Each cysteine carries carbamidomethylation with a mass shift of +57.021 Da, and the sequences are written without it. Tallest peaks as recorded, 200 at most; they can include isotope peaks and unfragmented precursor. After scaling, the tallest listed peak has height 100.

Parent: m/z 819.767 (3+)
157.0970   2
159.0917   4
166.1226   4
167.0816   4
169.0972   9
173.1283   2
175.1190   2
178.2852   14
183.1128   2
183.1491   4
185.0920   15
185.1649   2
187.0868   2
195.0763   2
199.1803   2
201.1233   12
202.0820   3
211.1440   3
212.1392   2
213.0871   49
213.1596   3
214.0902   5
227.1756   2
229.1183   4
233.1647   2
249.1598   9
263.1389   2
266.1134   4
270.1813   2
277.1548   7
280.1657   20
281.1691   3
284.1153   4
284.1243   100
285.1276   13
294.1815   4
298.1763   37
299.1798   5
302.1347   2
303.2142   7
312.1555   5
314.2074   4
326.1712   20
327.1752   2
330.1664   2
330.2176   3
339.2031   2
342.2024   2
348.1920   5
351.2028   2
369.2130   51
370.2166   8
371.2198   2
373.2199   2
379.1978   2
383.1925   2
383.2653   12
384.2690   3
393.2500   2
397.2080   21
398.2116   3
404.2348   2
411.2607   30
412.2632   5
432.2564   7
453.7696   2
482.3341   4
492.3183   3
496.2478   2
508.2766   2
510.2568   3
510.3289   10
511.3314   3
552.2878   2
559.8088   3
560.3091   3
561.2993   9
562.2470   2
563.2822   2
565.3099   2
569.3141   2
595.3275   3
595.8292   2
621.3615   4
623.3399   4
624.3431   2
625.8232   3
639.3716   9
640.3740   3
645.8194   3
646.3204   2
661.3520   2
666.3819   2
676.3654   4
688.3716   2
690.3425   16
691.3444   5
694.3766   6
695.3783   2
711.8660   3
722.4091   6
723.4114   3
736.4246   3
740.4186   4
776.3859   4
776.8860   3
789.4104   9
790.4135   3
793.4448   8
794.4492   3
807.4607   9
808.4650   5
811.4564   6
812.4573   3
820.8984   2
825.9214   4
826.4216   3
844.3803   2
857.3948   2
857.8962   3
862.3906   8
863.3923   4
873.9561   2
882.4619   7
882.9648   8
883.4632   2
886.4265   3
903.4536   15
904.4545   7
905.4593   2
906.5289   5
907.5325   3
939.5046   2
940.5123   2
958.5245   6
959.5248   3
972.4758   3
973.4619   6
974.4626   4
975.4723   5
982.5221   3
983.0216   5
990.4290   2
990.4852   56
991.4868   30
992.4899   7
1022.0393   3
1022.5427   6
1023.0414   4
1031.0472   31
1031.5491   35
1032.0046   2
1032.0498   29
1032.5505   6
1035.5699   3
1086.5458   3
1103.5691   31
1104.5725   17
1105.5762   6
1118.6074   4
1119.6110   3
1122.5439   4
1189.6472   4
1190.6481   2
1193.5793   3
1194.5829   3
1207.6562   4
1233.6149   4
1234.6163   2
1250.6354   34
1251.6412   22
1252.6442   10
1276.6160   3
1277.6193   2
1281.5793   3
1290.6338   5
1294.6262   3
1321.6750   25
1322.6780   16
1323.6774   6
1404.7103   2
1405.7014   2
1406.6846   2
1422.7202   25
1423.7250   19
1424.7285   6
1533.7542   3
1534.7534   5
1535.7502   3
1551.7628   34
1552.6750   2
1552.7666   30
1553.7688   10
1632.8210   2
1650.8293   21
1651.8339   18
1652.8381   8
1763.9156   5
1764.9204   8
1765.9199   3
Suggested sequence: APDIPSILVETAFISNVEEERK - firm, 99%
Theoretical neutral mass: 2456.2799 Da | Cleavages seen: 18 of 21 | From protein: N-acetylmuramoyl-L-alanine amidase AmiC (amiC, P63883) | Species: Escherichia coli | Order not fixed by the main ion series: A1-P2, S6-I7, R21-K22
Ions assigned: 157.0970 = internal PS-CO, 167.0816 = internal PS-H2O, 169.0972 = b2, 173.1283 = internal SI-CO, 183.1128 = internal SI-H2O, 183.1491 = internal IP-CO, 185.0920 = internal PS, 185.1649 = internal LV-CO, 199.1803 = internal IL-CO, 201.1233 = internal SI, 202.0820 = internal SN, 211.1440 = internal IP, 213.0871 = internal PD, 213.1596 = internal LV, 214.0902 = internal PD isotope, 227.1756 = internal IL, 229.1183 = internal DI, 266.1134 = b3-H2O, 280.1657 = internal IPS-H2O, 281.1691 = internal IPS-H2O isotope, 284.1243 = b3, 285.1276 = b3 isotope, 298.1763 = internal IPS, 299.1798 = internal IPS isotope, 302.1347 = internal ETA, 303.2142 = y2, 312.1555 = internal VET-H2O, 314.2074 = internal SIL, 326.1712 = internal PDI, 327.1752 = internal PDI isotope, 330.1664 = internal VET, 342.2024 = internal LVE, 348.1920 = internal FIS, 369.2130 = a4, 370.2166 = a4 isotope, 371.2198 = a4 2nd isotope, 379.1978 = b4-H2O, 397.2080 = b4, 398.2116 = b4 isotope, 411.2607 = internal IPSI, 412.2632 = internal IPSI isotope, 432.2564 = y3, 510.2568 = internal PDIPS, 510.3289 = internal PSILV, 511.3314 = internal PSILV isotope, 552.2878 = y9²⁺, 561.2993 = y4, 563.2822 = b6-H2O, 623.3399 = internal PDIPSI, 624.3431 = internal PDIPSI isotope, 625.8232 = y10²⁺, 639.3716 = internal PSILVE, 640.3740 = internal PSILVE isotope, 666.3819 = a7, 676.3654 = b7-H2O, 690.3425 = y5, 691.3444 = y5 isotope, 694.3766 = b7, 695.3783 = b7 isotope, 711.8660 = y12²⁺, 776.3859 = y13²⁺, 776.8860 = y13²⁺ isotope, 789.4104 = y6, 790.4135 = y6 isotope, 807.4607 = b8, 808.4650 = b8 isotope, 825.9214 = y14²⁺, 826.4216 = y14²⁺ isotope, 873.9561 = y15-NH3²⁺, 882.4619 = y15²⁺, 882.9648 = y15²⁺ isotope, 883.4632 = y15²⁺ 2nd isotope, 886.4265 = y7-NH3, 903.4536 = y7, 904.4545 = y7 isotope, 905.4593 = y7 2nd isotope, 906.5289 = b9, 907.5325 = b9 isotope, 972.4758 = y8-H2O, 973.4619 = y8-NH3, 974.4626 = y8-NH3 isotope, 982.5221 = y17²⁺, 983.0216 = y17²⁺ isotope, 990.4852 = y8, 991.4868 = y8 isotope, 992.4899 = y8 2nd isotope, 1022.0393 = y18-H2O²⁺, 1022.5427 = y18-NH3²⁺, 1023.0414 = y18-NH3²⁺ isotope, 1031.0472 = y18²⁺, 1031.5491 = y18²⁺ isotope, 1032.0498 = y18²⁺ 2nd isotope, 1032.5505 = y18²⁺ 3rd isotope, 1035.5699 = b10, 1086.5458 = y9-NH3, 1103.5691 = y9, 1104.5725 = y9 isotope, 1105.5762 = y9 2nd isotope, 1118.6074 = b11-H2O, 1119.6110 = b11-H2O isotope, 1189.6472 = b12-H2O, 1190.6481 = b12-H2O isotope, 1207.6562 = b12, 1233.6149 = y10-NH3, 1234.6163 = y10-NH3 isotope, 1250.6354 = y10, 1251.6412 = y10 isotope, 1252.6442 = y10 2nd isotope, 1321.6750 = y11, 1322.6780 = y11 isotope, 1323.6774 = y11 2nd isotope, 1404.7103 = y12-H2O, 1422.7202 = y12, 1423.7250 = y12 isotope, 1424.7285 = y12 2nd isotope, 1533.7542 = y13-H2O, 1534.7534 = y13-H2O isotope, 1535.7502 = y13-H2O 2nd isotope, 1551.7628 = y13, 1552.7666 = y13 isotope, 1553.7688 = y13 2nd isotope, 1632.8210 = y14-H2O, 1650.8293 = y14, 1651.8339 = y14 isotope, 1652.8381 = y14 2nd isotope, 1763.9156 = y15, 1764.9204 = y15 isotope, 1765.9199 = y15 2nd isotope

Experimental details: Organism: Escherichia coli. The sample: run type: fraction series; strain: K12; material: affinity pull-down eluate from cell lysate; genotype: SPA-tagged nusG; treatment: anti-FLAG pull-down, bait NusG; extract: sulfo-SDA crosslinked tryptic peptides, peptide size exclusion fraction; fraction: SEC fraction 07. Proteins were cut into peptides with trypsin. The instrument used was Orbitrap Fusion Lumos.